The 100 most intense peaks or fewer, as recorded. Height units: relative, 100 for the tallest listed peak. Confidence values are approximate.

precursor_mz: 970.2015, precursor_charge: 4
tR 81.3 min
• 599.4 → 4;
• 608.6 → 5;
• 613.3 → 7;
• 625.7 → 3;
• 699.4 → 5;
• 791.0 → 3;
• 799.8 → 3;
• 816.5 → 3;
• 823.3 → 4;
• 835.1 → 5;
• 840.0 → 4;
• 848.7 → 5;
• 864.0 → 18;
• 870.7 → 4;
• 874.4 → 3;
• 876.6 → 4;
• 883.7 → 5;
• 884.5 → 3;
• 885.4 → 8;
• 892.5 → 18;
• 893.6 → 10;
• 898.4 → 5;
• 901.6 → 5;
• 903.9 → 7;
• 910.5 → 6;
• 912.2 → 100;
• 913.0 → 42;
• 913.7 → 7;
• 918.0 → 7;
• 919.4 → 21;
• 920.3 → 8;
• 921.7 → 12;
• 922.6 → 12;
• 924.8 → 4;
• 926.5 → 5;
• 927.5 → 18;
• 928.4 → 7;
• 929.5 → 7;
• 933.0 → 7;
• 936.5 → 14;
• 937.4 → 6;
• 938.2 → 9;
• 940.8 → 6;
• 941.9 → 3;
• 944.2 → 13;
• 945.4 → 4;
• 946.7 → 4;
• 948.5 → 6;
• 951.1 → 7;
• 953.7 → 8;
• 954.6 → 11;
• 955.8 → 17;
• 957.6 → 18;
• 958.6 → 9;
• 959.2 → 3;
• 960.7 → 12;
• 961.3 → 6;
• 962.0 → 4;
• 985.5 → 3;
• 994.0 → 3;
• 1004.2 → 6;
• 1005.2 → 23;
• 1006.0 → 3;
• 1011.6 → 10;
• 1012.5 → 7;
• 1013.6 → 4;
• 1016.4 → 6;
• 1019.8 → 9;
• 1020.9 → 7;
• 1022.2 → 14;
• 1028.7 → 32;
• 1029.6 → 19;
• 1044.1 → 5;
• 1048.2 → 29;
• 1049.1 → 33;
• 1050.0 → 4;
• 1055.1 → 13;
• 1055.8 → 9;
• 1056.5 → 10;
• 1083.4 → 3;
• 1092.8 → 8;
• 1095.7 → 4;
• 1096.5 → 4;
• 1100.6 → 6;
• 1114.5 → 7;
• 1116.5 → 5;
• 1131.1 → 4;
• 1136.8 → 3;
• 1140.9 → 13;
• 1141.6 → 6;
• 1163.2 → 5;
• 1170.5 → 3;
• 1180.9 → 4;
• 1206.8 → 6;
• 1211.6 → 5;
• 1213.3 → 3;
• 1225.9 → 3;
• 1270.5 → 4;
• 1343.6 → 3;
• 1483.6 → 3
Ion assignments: no ion series assigned
Proposed sequence: not identified

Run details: The sample material stems from Mus musculus. The sample: material: brain HA immunoprecipitate, HA-MOP gel band; genotype: HA-MOP knock-in (HA-tagged Oprm1); treatment: morphine; dose: 30 mg/kg i.p; time: 30 min; extract: anti-HA immunoprecipitation, in-gel tryptic digest. enzyme=trypsin. Run on LTQ Orbitrap Velos, fragmented with CID. Expect fragment mass errors of up to 0.5 m/z.